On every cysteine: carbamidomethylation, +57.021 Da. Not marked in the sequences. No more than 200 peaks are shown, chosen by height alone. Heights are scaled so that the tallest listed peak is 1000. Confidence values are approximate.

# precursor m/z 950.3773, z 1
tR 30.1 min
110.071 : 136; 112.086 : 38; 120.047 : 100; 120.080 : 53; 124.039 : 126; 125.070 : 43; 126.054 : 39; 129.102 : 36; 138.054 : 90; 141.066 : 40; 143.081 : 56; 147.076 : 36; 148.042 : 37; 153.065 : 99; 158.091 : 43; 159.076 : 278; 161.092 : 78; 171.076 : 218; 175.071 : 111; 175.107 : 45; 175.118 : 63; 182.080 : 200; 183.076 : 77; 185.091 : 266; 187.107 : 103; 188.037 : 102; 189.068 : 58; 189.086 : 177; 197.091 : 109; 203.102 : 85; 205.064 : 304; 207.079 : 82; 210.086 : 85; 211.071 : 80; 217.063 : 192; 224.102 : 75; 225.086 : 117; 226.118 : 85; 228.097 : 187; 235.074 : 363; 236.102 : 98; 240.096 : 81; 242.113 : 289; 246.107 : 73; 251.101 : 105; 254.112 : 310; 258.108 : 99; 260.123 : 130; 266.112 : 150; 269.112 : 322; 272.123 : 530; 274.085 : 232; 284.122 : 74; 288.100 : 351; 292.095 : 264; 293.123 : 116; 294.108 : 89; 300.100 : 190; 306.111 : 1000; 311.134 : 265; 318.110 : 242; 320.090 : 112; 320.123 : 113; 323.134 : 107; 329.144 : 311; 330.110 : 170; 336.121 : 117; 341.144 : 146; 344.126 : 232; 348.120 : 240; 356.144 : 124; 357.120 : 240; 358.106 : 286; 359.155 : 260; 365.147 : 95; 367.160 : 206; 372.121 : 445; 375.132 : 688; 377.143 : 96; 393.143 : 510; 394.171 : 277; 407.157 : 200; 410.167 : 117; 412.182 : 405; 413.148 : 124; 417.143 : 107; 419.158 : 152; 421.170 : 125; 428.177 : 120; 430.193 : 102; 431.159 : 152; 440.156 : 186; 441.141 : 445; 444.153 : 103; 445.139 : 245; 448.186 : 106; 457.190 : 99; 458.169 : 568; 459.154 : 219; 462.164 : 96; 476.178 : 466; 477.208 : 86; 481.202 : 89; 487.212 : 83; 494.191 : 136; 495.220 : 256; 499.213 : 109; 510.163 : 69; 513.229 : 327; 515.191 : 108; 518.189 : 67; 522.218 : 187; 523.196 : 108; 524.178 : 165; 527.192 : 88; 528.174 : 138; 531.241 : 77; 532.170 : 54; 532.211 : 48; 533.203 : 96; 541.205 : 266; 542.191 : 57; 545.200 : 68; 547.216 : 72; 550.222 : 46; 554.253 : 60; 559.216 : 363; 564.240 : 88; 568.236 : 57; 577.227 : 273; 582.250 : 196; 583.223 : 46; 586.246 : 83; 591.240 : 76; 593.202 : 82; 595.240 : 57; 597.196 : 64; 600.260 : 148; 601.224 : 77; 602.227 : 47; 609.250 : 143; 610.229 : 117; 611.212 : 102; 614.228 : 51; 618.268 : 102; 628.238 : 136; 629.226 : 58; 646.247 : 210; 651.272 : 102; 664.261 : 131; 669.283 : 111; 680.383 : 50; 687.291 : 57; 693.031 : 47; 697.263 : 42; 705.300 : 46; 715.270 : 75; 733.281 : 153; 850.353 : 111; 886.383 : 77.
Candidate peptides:
  TGM[+15.9949]STTSSY, 99%
PTMs: oxidation on M3
Chemical formula: C37H59N9O18S
Theoretical neutral mass: 949.3699 Da
Mass error: +0.2 ppm
Share of listed intensity explained: 25%
Bonds covered: 7 of 8
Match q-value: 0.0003
Order not fixed by the main ion series: T1-G2
Identified fragments: b2 (159.076), y1 (182.080), b3-CH4SO (242.113), y2-H2O (251.101), y2 (269.112), internal-GM[+15.9949]S-H2O (274.085), internal-GM[+15.9949]S (292.095), b3 (306.111), internal-M[+15.9949]ST-H2O (318.110), b4-CH4SO (329.144), internal-M[+15.9949]ST (336.121), y3 (356.144), a4 (365.147), b4-H2O (375.132), b4 (393.143), b5-CH4SO (430.193), y4 (457.190), b5-H2O (476.178), b5 (494.191), b6-CH4SO (531.241), b6-H2O (577.227), b6 (595.240), b7-CH4SO (618.268), b7-H2O (664.261), b8-CH4SO (705.300)

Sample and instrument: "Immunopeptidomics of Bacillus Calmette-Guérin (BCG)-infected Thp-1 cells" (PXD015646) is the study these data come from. Sample details: organism: Homo sapiens infected with Mycobacterium bovis BCG; strain: THP-1; material: macrophage-like cells (PMA-differentiated); treatment: infection with BCG-GFP; extract: HLA class I-bound peptides (W6/32 immunoprecipitation); fraction: pooled odd HPLC fractions. Data were acquired on peptides that had not been treated with a protease. Source instrument: Orbitrap Fusion Lumos.